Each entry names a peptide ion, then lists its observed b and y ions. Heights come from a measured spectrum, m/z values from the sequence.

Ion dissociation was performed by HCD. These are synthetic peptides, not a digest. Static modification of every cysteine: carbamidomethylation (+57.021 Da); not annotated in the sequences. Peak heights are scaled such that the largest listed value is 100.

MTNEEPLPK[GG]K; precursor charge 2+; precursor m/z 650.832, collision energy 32
[147.113:4] y(1)
[233.095:9] b(2)
[347.138:6] b(3)
[348.724:1] y(5) 2+
[389.251:5] y(2)
[476.181:10] b(4)
[486.303:100] y(3)
[534.788:1] y(8) 2+
[585.312:2] y(9) 2+
[599.388:6] y(4)
[605.224:4] b(5)
[696.440:70] y(5)
[815.360:1] b(7)
[825.483:9] y(6)
[954.525:8] y(7)
[1068.568:11] y(8)
[1169.616:4] y(9)

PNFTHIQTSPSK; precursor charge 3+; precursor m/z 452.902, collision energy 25
[147.113:12] y(1)
[212.103:21] b(2)
[234.145:4] y(2)
[299.143:13] b(5) 2+
[331.198:16] y(3)
[355.685:8] b(6) 2+
[359.171:3] b(3)
[380.714:10] y(7) 2+
[418.230:7] y(4)
[419.714:10] b(7) 2+
[449.243:19] y(8) 2+
[460.219:3] b(4)
[470.238:3] b(8) 2+
[499.767:19] y(9) 2+
[513.754:7] b(9) 2+
[519.277:20] y(5)
[573.301:51] y(10) 2+
[597.278:24] b(5)
[605.796:5] b(11) 2+
[630.323:100] y(11) 2+
[647.336:23] y(6)
[710.362:4] b(6)
[760.420:9] y(7)
[897.479:4] y(8)
[998.527:3] y(9)
[1026.500:3] b(9)

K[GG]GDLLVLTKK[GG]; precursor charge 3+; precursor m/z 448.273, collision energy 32
[261.156:33] y(1)
[300.167:6] b(2)
[302.195:3] y(4) 2+
[389.251:41] y(2)
[415.194:26] b(3)
[490.298:66] y(3)
[528.278:90] b(4)
[603.382:76] y(4)
[641.362:100] b(5)
[702.451:30] y(5)
[740.430:27] b(6)
[815.535:2] y(6)
[853.514:3] b(7)